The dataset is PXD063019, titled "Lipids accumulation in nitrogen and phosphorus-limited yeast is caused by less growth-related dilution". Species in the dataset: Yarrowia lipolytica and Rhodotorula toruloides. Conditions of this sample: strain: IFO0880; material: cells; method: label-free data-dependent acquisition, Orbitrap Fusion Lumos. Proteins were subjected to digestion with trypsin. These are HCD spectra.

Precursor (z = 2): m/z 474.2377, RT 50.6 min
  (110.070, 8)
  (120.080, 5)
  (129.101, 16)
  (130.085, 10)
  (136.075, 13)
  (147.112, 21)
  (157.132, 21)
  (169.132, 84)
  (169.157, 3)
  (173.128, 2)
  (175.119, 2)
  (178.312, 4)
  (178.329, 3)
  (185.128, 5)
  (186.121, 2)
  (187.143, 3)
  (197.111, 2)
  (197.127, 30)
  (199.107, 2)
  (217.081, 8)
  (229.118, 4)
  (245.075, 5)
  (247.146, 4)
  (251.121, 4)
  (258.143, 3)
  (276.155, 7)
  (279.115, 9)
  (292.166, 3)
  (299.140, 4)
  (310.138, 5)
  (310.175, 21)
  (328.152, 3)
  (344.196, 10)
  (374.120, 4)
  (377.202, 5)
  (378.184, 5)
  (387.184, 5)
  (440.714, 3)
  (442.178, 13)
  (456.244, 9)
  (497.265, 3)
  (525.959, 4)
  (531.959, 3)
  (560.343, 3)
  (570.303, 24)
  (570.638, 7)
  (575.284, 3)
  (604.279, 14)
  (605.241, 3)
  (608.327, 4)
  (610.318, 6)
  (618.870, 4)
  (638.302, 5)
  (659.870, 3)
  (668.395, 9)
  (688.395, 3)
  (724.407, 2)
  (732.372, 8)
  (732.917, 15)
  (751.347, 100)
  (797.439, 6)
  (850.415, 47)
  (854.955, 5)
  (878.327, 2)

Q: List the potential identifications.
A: PVFMYYK (very likely)

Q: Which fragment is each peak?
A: y1 147.112, y2 310.175, y4 604.279, y5 751.347, y6 850.415, b2 197.127, b3 344.196, b5 638.302, y1-H2O 129.101, y1-NH3 130.085, y2-H2O 292.166, a2 169.132, internal VF 247.146, internal FM-CO 251.121, internal FM 279.115, internal VFM 378.184, internal FMY 442.178, internal FMYY 605.241, Imm-F 120.080, Imm-Y 136.075